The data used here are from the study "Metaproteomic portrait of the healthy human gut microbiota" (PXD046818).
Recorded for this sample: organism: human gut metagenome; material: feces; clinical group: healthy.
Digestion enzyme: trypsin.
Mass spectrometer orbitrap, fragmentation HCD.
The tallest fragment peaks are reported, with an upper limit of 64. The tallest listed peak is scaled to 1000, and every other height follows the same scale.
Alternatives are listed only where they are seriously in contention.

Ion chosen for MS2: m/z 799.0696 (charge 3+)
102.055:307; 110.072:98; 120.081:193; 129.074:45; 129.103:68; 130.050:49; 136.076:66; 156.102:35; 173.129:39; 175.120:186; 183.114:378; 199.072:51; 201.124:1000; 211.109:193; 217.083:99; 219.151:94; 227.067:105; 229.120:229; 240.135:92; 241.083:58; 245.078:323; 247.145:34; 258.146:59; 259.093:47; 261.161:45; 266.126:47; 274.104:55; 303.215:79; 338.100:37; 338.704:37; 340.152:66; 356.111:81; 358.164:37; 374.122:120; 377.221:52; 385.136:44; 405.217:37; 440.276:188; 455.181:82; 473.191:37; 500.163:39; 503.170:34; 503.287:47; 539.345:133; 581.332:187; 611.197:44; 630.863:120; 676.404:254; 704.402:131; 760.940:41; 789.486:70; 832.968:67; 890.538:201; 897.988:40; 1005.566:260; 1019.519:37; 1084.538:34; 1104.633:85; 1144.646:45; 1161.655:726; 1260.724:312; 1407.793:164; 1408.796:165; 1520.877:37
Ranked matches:
  EVEDEEGSLFVGVDTIHVHKR: 99%
Modified residues: none; Theoretical neutral mass: 2394.1816 Da; Precursor error: +2.3 ppm; Explained intensity: 87%; Bond coverage: 17 of 20; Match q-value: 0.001; Order not shown by the fragments: E1-V2, G7-S8
Peak identities:
201.124,a(2)
1161.655,y(10)
245.078,internal ED
1260.724,y(11)
102.055,a(1)
1005.566,y(8)
676.404,y(5)
229.120,b(2)
890.538,y(7)
120.081,Imm-F
211.109,b(2)-H2O
440.276,y(3)
581.332,y(10)(2+)
175.120,y(1)
1408.796,y(12) isotope
1407.793,y(12)
539.345,y(4)
704.402,y(12)(2+)
374.122,internal EDE
630.863,y(11)(2+)
227.067,internal ED-H2O
217.083,internal DT
110.072,Imm-H
219.151,internal FV-CO
240.135,internal GSL-H2O
1104.633,y(9)
455.181,b(4)-H2O
356.111,internal EDE-H2O
303.215,y(2)
789.486,y(6)
832.968,y(15)(2+)
340.152,b(3)-H2O
258.146,internal GSL
241.083,internal EE-H2O
274.104,internal EGS
199.072,internal DT-H2O
259.093,internal EE
503.287,y(8)(2+)
261.161,internal LF
760.940,y(13)(2+)
405.217,internal GSLF
358.164,b(3)
338.704,y(5)(2+)
473.191,b(4)
1520.877,y(13)
1019.519,y(18)(2+)
247.145,internal FV